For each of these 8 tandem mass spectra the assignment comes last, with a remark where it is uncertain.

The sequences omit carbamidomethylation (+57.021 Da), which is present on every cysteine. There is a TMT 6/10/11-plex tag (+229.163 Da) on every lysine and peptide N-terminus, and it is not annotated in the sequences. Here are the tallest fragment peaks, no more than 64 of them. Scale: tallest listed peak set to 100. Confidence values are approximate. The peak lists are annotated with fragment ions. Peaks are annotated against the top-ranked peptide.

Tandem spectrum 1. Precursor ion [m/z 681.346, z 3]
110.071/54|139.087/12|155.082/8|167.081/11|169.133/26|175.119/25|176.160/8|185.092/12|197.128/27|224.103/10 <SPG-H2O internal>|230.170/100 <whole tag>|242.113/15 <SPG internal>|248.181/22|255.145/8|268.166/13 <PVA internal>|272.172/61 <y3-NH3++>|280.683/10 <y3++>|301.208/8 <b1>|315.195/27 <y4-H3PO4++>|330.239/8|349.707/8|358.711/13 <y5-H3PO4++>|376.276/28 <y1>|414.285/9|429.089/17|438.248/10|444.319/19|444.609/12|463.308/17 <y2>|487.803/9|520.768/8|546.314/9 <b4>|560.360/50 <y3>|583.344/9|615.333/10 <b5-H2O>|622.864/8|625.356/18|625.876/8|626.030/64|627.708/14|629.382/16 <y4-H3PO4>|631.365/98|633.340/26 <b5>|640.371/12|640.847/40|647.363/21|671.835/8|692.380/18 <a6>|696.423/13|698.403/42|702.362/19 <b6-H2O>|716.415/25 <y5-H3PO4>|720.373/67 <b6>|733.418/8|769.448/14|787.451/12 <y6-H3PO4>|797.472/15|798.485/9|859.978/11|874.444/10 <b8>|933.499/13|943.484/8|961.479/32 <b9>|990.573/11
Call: AASSSSPGSPVASS[Phospho]PSK
Confidence: very strong
PTMs: phosphorylation on S14
Order taken from the database: A2-S4, P7-G8, P10-S14

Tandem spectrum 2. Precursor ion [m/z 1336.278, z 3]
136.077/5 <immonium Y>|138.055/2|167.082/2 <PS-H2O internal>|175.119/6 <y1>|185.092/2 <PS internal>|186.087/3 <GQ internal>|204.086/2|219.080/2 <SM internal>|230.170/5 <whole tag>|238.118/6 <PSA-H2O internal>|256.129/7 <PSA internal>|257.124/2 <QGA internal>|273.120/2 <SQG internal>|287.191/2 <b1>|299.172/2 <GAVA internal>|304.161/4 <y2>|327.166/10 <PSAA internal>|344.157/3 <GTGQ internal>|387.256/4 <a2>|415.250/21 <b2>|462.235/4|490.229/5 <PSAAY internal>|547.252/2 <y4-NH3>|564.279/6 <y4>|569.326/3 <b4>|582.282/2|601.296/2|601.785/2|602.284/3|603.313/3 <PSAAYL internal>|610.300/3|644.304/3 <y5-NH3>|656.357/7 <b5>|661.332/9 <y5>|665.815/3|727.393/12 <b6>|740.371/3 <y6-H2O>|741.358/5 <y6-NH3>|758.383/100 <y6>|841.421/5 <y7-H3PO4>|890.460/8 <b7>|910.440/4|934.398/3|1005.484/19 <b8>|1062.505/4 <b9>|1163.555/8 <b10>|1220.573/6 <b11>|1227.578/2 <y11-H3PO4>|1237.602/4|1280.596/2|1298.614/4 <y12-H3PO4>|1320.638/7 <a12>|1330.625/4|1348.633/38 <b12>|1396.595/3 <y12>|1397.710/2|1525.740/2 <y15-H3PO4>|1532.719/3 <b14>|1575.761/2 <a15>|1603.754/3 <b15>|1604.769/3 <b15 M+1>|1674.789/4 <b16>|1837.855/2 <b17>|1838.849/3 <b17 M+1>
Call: GQPGSAYDGTGQPSAAYLSMSQGAVANANST[Phospho]PPPYER
Confidence: strong
Competing matches: GQPGSAYDGTGQPSAAYLSMSQGAVANANS[Phospho]TPPPYER (very weak)
The site of the modification is ambiguous.
PTMs: phosphorylation on T31
Order taken from the database: P3-G4, P13-S14, L18-V25, A26-T31, P34-Y35

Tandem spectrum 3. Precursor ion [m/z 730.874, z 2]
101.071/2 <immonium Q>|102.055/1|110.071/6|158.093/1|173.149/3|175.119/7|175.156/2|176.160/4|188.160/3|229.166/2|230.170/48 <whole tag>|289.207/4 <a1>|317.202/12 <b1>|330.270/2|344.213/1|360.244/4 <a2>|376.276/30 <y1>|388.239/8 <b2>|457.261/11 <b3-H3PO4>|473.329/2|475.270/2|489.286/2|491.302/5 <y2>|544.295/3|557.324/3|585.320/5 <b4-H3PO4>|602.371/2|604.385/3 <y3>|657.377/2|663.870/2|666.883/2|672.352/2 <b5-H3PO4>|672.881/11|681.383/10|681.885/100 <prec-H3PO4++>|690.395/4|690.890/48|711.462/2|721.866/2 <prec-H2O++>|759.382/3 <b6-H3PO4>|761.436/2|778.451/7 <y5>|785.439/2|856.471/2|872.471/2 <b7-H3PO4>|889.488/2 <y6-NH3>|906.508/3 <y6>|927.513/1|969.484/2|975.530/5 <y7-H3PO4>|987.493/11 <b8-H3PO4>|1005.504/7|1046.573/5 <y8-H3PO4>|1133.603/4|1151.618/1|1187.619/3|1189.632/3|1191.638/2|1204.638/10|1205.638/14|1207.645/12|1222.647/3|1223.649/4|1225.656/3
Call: SAS[Phospho]QSSLDK
Confidence: very strong
PTMs: phosphorylation on S3
Order taken from the database: none

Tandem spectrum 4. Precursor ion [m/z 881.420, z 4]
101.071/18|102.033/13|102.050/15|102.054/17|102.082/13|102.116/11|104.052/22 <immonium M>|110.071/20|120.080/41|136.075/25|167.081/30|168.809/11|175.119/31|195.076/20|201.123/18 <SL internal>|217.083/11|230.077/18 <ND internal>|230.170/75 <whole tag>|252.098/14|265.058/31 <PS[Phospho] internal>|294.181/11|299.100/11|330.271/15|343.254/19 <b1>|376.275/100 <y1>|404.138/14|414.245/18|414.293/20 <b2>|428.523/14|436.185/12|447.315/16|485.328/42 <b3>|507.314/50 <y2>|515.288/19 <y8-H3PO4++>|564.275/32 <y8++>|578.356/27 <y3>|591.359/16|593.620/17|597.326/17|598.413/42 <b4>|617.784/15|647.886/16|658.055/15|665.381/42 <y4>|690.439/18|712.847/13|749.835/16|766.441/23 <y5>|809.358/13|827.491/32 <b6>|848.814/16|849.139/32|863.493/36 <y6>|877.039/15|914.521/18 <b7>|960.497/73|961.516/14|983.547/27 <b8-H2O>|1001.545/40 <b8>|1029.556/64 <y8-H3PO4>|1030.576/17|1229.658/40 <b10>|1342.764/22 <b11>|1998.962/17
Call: LAALNDSSLDLSMDSDNSMSVPS[Phospho]PTSAMK
Confidence: very strong
PTMs: phosphorylation on S23
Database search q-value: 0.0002
Order taken from the database: N5-D6, L9-D10, S12-V21, P22-S23

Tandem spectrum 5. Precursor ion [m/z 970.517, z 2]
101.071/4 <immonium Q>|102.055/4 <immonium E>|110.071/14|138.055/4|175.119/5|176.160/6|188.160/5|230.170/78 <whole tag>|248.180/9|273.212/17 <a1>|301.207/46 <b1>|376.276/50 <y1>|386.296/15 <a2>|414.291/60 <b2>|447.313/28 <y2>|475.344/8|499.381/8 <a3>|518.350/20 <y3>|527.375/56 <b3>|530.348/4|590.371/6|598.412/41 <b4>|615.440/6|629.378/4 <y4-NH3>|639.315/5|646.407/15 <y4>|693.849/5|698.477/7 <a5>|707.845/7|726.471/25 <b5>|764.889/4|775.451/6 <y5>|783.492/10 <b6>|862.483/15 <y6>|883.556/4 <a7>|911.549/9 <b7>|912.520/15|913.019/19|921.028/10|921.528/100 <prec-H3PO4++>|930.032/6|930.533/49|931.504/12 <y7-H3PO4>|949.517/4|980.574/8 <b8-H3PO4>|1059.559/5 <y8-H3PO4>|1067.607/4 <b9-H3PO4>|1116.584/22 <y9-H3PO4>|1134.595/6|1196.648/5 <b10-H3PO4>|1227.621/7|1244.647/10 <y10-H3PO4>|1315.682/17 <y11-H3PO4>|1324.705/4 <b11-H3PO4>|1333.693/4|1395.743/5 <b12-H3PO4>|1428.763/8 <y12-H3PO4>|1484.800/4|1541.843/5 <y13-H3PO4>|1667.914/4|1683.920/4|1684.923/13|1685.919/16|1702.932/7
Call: ALLAQGQS[Phospho]SEQAAK
Confidence: very strong
PTMs: phosphorylation on S8
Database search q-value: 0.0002
Order taken from the database: none

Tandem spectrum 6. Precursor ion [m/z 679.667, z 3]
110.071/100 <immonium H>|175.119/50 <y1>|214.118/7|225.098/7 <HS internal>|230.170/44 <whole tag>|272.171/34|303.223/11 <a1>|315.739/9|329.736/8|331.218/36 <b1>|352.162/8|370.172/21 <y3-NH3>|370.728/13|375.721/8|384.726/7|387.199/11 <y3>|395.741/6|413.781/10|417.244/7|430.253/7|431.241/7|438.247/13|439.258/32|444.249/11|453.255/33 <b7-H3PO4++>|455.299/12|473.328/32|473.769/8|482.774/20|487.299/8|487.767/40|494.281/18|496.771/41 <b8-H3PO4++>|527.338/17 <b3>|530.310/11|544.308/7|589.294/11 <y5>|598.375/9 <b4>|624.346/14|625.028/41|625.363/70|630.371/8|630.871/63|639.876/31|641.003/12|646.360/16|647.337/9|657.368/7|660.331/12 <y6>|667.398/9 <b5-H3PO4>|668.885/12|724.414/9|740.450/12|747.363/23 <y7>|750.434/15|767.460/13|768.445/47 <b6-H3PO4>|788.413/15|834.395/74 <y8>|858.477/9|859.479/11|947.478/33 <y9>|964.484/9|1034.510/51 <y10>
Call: TPVAS[Phospho]THSISSATTPDR
Confidence: strong
Competing matches: TPVAST[Phospho]HSISSATTPDR (very weak)
The site of the modification is ambiguous.
PTMs: phosphorylation on S5
Order taken from the database: P2-V3, S5-H7, P15-D16

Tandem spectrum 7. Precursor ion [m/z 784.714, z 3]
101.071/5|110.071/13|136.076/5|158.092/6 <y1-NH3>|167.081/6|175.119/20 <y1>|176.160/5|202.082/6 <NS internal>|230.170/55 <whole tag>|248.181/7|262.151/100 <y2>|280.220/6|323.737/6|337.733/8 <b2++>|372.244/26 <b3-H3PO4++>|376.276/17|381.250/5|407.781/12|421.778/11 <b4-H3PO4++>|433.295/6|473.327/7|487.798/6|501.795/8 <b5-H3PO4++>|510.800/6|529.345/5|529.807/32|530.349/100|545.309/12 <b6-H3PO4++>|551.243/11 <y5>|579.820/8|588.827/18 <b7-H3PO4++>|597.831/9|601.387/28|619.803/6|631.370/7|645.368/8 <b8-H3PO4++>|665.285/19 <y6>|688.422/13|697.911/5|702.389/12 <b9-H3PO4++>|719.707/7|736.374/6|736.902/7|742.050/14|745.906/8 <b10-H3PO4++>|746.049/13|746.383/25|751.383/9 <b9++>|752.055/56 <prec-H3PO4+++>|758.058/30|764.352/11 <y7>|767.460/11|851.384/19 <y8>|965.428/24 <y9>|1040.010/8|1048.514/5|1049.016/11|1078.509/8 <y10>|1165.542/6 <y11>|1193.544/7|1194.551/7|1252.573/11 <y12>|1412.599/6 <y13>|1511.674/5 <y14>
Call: KSS[Phospho]VCSSLNSVNSSDSR
Confidence: strong
Competing matches: KS[Phospho]SVCSSLNSVNSSDSR (very weak)
The site of the modification is ambiguous.
PTMs: phosphorylation on S3
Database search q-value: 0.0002
Order taken from the database: K1-S2, S13-D15

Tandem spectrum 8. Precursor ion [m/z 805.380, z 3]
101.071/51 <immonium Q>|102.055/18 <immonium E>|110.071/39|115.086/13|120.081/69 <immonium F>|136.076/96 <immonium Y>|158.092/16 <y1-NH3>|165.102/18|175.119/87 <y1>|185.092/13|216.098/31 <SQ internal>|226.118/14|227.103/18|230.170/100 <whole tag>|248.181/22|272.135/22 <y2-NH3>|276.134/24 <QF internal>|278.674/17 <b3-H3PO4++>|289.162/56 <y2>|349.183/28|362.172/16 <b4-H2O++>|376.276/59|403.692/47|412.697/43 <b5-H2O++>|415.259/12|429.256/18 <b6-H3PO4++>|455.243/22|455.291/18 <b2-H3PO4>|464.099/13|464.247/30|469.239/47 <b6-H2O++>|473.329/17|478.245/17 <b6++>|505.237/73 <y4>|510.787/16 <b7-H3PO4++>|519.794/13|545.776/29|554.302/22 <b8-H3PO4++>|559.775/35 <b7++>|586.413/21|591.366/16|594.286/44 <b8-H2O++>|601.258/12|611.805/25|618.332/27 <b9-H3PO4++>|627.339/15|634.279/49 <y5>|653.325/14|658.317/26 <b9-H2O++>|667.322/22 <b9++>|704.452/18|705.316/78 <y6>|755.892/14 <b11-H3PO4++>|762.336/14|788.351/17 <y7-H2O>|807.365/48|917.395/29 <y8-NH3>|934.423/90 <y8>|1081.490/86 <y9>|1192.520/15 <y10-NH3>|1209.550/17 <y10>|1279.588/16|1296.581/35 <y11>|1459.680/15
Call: RS[Phospho]TSTLYSQFQTAESENR
Confidence: moderate
Competing matches: RST[Phospho]STLYSQFQTAESENR (very weak); RSTS[Phospho]TLYSQFQTAESENR (very weak)
The site of the modification is ambiguous.

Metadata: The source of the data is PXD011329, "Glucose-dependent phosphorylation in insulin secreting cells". The sample originates from Rattus norvegicus. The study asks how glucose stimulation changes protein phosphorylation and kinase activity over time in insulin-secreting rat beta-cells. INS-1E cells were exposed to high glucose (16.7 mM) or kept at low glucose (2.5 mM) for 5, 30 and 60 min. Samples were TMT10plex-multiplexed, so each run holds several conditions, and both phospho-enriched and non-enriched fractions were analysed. Cleavage enzyme: trypsin. Instrument for these spectra: LTQ Orbitrap Elite.